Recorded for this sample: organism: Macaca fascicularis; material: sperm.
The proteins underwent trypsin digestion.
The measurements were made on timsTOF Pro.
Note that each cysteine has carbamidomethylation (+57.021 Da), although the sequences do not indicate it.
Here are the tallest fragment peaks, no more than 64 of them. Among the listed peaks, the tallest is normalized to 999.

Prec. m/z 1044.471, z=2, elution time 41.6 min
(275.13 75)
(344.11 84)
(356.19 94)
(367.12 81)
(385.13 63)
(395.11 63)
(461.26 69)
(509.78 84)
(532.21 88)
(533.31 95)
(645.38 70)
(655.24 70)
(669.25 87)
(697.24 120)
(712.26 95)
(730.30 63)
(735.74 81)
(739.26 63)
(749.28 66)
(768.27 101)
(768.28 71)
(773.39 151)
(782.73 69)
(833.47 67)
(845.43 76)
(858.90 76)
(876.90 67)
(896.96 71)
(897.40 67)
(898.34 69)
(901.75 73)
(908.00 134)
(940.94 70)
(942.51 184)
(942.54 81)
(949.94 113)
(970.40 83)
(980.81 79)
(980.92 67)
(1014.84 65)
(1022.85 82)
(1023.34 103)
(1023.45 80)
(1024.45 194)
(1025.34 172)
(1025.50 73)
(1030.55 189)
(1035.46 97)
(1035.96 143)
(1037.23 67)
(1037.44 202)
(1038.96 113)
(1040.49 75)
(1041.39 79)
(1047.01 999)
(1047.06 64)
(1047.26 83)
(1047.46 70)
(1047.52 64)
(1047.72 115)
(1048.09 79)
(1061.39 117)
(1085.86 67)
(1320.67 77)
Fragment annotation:
461.26	y4
645.38	y6
942.54	y9
1320.67	y12
697.24	b6
768.28	b7
1041.39	b9-H2O
669.25	a6
1035.46	prec-H2O 2+
1035.96	prec-NH3 2+
Candidate peptides:
#1 YMESN(deam)AAQYSPEALASVQK [0.60]
#2 none of these [0.40]